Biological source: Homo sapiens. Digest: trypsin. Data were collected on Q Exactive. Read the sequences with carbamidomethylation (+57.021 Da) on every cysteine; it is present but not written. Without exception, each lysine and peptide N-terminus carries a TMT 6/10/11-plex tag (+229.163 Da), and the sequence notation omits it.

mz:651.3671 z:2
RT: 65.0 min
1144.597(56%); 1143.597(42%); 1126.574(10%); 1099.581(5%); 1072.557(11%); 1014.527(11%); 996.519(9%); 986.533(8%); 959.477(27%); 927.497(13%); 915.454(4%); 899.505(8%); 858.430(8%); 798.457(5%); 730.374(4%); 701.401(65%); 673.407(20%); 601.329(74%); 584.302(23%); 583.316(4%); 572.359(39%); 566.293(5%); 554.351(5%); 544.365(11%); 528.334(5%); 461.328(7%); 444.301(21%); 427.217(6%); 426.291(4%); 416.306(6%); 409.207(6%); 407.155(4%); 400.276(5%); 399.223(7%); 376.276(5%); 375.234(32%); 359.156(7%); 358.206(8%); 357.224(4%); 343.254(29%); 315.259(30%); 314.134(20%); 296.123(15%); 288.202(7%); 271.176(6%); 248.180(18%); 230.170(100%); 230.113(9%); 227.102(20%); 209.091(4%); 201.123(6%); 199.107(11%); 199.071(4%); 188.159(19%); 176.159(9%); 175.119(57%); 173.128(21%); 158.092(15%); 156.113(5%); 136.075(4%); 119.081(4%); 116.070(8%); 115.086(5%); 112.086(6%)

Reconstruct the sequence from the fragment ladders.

Converting the precursor at m/z 651.3671 (2+) to neutral mass gives 1300.720 Da.

The y-ion series, read from the C-terminus, with a start of 19.018 (water plus a proton):
y1 175.119: +156.101 = R
y2 288.202: +113.083 = L/I
y3 375.234: +87.032 = S
y5 601.329: +226.095 = a gap that may be E + P (this step gives no order)
y6 730.374: +129.045 = E
y7 858.430: +128.056 = Q
y8 959.477: +101.047 = T
End of the y ladder to MH+: 342.25 = L/I with the terminal +229.16

We read the b series from the N-terminus, starting from a proton (1.007):
b1 343.254: +342.247 = L/I with the terminal +229.16
b2 444.301: +101.047 = T
b3 572.359: +128.058 = Q
b4 701.401: +129.042 = E
b5 798.457: +97.056 = P
b6 927.497: +129.040 = E
b7 1014.527: +87.030 = S
From the end of the b ladder to the whole peptide (MH+, less water): 269.19 = a gap that may be L/I + R (this step gives no order)

LTQEPESIR, calculated mass 1300.719 Da, is the peptide that was matched. The masses do not tell L from I, so that choice is not read from the ladders.

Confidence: 0.99
Identified fragments: R-NH3 immonium 112.086; y1-NH3 158.092; SI-CO internal 173.128; y1 175.119; EP-CO internal 199.107; SI internal 201.123; EP-H2O internal 209.091; EP internal 227.102; TQ internal 230.113; whole tag 230.170; y2-NH3 271.176; y2 288.202; PES-H2O internal 296.123; PES internal 314.134; a1 315.259; b1 343.254; y3-H2O 357.224; y3-NH3 358.206; TQE internal 359.156; y3 375.234; a2 416.306; b2-H2O 426.291; PESI internal 427.217; b2 444.301; a3 544.365; b3-H2O 554.351; b3 572.359; y5-H2O 583.316; y5-NH3 584.302; y5 601.329; a4 673.407; b4 701.401; y6 730.374; b5 798.457; y7 858.430; a6 899.505; b6 927.497; y8 959.477; a7 986.533; b7-H2O 996.519; b7 1014.527